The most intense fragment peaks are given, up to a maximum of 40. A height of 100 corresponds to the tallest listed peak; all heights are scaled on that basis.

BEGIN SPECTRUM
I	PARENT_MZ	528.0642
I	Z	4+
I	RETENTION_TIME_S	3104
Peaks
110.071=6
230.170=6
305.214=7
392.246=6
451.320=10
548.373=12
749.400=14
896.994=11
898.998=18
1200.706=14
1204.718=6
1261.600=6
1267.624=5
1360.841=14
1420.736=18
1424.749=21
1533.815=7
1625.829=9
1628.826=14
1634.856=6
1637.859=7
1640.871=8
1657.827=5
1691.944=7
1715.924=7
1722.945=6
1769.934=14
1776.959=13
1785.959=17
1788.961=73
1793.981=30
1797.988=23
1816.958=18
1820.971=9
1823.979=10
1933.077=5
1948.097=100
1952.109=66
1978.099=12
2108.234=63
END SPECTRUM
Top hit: [TMTpro]-LSEDVEQVK[TMTpro]K[TMTpro] plus a sodium ion in place of a proton (+21.982 Da), site not determined (very low, 30%)
Neutral mass: 2108.228 Da
Peak labels: 1360.84 [y6]; 749.40 [b4]; 451.32 [y1]; 305.21 [cleaved tag]; 1691.94 [y9]

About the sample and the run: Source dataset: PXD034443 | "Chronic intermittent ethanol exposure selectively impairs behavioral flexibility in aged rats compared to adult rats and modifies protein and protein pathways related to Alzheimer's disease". Sample organism: Rattus norvegicus. Digestion was done with trypsin. For these measurements the instrument was Q Exactive HF.